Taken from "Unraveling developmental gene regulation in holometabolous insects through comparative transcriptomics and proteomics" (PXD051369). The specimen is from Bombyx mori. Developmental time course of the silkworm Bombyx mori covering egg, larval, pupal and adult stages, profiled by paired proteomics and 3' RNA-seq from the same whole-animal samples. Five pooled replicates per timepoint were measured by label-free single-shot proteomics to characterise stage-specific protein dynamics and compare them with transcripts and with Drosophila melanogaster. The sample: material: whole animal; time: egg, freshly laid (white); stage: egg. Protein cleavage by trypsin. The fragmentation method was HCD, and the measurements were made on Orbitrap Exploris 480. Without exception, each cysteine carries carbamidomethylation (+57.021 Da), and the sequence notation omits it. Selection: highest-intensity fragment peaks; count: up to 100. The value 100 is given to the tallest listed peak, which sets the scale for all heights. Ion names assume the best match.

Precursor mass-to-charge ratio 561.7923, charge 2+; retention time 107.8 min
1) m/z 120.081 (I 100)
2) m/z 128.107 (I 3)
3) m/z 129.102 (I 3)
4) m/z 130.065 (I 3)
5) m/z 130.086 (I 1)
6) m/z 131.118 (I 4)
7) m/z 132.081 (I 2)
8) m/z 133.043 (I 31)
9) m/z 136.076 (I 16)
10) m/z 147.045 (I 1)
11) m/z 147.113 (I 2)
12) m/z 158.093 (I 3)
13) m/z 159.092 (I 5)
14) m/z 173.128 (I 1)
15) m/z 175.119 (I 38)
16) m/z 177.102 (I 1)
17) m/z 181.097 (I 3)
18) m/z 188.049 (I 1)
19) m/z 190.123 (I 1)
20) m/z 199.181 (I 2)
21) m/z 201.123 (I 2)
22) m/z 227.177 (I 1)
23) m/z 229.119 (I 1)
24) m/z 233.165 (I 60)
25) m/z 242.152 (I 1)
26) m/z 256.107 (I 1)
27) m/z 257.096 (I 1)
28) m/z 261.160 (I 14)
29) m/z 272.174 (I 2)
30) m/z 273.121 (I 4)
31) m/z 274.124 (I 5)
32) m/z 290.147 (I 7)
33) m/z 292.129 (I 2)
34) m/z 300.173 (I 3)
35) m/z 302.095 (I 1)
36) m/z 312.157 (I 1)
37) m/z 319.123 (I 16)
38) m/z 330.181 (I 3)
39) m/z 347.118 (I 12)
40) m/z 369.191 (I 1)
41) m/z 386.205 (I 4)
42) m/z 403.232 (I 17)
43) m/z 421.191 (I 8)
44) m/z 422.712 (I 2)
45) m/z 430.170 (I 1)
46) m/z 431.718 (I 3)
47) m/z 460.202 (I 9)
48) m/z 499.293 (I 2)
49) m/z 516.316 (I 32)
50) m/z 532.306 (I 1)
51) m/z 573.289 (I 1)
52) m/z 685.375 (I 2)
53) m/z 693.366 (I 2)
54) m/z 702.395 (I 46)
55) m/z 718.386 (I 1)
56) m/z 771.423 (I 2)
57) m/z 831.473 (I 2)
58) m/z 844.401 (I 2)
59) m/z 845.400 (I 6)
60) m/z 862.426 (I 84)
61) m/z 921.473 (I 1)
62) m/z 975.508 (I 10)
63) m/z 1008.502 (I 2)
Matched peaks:
- 175.119: y1 +R
- 290.147: y2 +D
- 403.232: y3 +L
- 516.316: y4 +L
- 702.395: y5 +W
- 862.426: y6 +C
- 431.718: y6++
- 975.508: y7 +L
- 261.160: b2 +FL
- 421.191: b3 +C
- 158.093: y1-NH3
- 273.121: y2-NH3
- 386.205: y3-NH3
- 499.293: y4-NH3
- 685.375: y5-NH3
- 845.400: y6-NH3
- 422.712: y6-H2O++
- 233.165: a2
- 199.181: internal LL-CO
- 201.123: internal LD-CO
- 227.177: internal LL
- 229.119: internal LD
- 272.174: internal WL-CO
- 274.124: internal LC
- 300.173: internal WL
- 319.123: internal CW-CO
- 347.118: internal CW
- 460.202: internal LCW
- 573.289: internal LCWL
- 120.081: immonium F
- 133.043: immonium C(cam)
- 159.092: immonium W
Peptide candidates:
1) FLCWLLDR (99%)
Modifications: only the fixed ones; Molecular formula: C53H79N13O12S; Mass error: +0.8 ppm; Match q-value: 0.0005; Protein's organism: Bombyx mori; Order not fixed by the main ion series: none